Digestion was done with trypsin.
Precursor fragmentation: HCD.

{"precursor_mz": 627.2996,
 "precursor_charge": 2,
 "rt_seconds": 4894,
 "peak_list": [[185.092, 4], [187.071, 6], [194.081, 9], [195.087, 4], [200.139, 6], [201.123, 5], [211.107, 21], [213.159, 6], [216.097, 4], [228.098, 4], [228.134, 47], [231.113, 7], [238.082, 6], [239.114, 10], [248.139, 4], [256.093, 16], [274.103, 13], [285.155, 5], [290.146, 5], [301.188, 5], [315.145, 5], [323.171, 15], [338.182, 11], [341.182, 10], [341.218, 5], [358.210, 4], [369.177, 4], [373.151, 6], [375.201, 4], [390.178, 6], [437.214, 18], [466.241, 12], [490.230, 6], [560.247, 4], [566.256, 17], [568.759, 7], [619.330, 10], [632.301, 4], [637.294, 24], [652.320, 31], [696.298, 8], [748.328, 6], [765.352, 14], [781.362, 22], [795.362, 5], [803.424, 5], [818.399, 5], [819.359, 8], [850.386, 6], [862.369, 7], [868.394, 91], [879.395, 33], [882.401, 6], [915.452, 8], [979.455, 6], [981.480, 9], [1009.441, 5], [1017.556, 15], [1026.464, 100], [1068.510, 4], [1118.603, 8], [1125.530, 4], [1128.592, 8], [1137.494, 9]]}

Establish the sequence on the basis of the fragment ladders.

For the precursor at m/z 627.2996 in charge state 2+, the neutral mass is 1252.585 Da.

y ladder, starting at 19.018 for water plus a proton, read from the C-terminus:
y2 290.146: +271.128 = tentatively D + R, order unknown
y3 437.214: +147.068 = F
y4 566.256: +129.042 = E
y5 637.294: +71.038 = A
y6 765.352: +128.058 = Q
y7 879.395: +114.043 = N
y8 1026.464: +147.069 = F
Interval from the last y ion to the full peptide (MH+): 227.13 = tentatively A + R, or L/I + N, or Q + V, order unknown

b ions in order from the N-terminus, measured from a proton (1.007):
b2 228.134: +227.127 = tentatively A + R, or L/I + N, or Q + V, order unknown
b3 375.201: +147.067 = F

These singly charged ions give only part of the sequence: <227.127>FNQAEF<271.128>.

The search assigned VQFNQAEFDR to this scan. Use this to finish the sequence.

VQ weighs 227.127, for the gap of 227.127.
DR weighs 271.128, for the gap of 271.128.
Peptide mass: 1252.584 Da (calculated).

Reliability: high, 99%
Peak labels:
mz,ion
200.139,a2
211.107,b2-NH3
228.134,b2
290.146,y2
375.201,b3
390.178,internal-QFN
437.214,y3
566.256,y4
568.759,y9-H2O++
637.294,y5
748.328,y6-NH3
765.352,y6
862.369,y7-NH3
879.395,y7
1009.441,y8-NH3
1026.464,y8
1137.494,y9-NH3
Further peaks fit a co-eluting peptide: EGSISEWQYR (2+, m/z 627.79): b2 187.071, b3 274.103, y2 338.182, y3 466.241, y4 652.320, y5 781.362, y6 868.394, y7 981.480, y8 1068.510, y9 1125.530